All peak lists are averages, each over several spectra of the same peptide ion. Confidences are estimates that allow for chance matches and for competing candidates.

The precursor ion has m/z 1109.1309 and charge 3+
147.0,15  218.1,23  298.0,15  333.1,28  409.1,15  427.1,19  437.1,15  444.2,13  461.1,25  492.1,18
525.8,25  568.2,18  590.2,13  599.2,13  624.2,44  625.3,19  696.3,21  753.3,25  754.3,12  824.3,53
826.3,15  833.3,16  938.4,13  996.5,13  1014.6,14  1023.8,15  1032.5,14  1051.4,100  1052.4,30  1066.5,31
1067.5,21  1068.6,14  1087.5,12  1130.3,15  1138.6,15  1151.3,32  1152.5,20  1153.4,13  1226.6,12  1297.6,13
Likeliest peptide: IGEHMQQGGGSGSAGGSGSSSGGDQTPEAEYQ[+0.9840]DAK
Reliability: probable
Theoretical neutral mass: 3324.3709 Da
Matched intensity: 48%
Backbone bonds with an ion: 13 of 34
Order not fixed by the main ion series: I1-H4, G10-S13, G15-D24, P27-Q32
Labelled peaks: 147.0 (y1) | 218.1 (y2) | 333.1 (y3) | 409.1 (a4) | 437.1 (b4) | 444.2 (y4-H2O) | 568.2 (b5) | 696.3 (b6) | 824.3 (b7) | 938.4 (b9) | 1014.6 (b24-H2O^2+ or y21^2+) | 1023.8 (b24^2+) | 1051.4 (y9) | 1052.4 (y9 isotope) | 1087.5 (b25^2+) | 1226.6 (b13) | 1297.6 (b14)

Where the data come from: Sampled organism(s): Zea mays. Fragmentation = HCD. MS2 resolution: low (0.5 m/z tolerance).